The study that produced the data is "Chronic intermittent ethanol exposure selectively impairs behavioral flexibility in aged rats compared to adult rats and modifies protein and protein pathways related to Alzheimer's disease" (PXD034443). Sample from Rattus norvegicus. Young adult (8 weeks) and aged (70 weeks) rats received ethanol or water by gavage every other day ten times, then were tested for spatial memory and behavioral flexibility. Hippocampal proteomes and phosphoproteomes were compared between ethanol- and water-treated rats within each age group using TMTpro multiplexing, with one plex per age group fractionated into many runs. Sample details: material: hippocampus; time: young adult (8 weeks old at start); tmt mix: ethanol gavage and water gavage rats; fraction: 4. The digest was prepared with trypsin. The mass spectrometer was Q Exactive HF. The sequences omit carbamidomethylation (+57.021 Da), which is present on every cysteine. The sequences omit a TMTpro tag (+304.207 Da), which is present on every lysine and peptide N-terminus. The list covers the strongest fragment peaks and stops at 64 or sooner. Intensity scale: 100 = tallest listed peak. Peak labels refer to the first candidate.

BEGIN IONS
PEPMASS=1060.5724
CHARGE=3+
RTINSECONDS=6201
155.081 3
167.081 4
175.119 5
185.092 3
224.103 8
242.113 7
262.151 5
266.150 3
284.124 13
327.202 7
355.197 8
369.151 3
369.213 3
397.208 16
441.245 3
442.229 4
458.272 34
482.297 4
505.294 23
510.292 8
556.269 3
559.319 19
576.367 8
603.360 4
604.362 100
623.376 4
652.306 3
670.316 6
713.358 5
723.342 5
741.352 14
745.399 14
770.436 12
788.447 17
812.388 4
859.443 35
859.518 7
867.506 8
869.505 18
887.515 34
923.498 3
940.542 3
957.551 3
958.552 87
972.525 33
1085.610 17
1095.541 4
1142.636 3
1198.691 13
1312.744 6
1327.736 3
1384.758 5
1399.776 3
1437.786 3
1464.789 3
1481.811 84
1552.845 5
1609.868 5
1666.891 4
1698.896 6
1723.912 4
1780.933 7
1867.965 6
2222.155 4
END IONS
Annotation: 175.119 is y1; 262.151 is y2; 458.272 is y4; 559.319 is y5; 745.399 is y6; 859.443 is y7; 972.525 is y8; 1085.610 is y9; 1198.691 is y10; 1327.736 is y11; 1384.758 is y12; 1481.811 is y13; 1552.845 is y14; 1609.868 is y15; 1666.891 is y16; 1723.912 is y17; 1780.933 is y18; 1867.965 is y19; 2222.155 is y23; 505.294 is b2; 604.362 is b3; 788.447 is b5; 887.515 is b6; 958.552 is b7; 1142.636 is b9; 1312.744 is b11; 1399.776 is b12; 1698.896 is b17; 441.245 is y4-17; 1464.789 is y13-17; 770.436 is b5-18; 869.505 is b6-18; 940.542 is b7-18; 576.367 is a3; 859.518 is a6; 155.081 is internal-PG; 167.081 is internal-PS-18; 185.092 is internal-PS; 224.103 is internal-PSG-18; 242.113 is internal-PSG; 284.124 is internal-PGE; 355.197 is internal-AVPS; 397.208 is internal-PGEL; 442.229 is internal-PSGLS; 510.292 is internal-PGELI; 623.376 is internal-PGELII
Best hit: EAVPSVAPSGLSGGGGAPGELIINWTPVSR - firm, 99%
Molecular formula: C135[13C]7H228N36[15N]2O44 | Monoisotopic mass: 3178.6947 Da | Precursor mass error: +0.2 ppm | Matched intensity: 89% | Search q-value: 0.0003 | Source protein: Contactin-2 (Cntn2, P22063) | Organism: Rattus norvegicus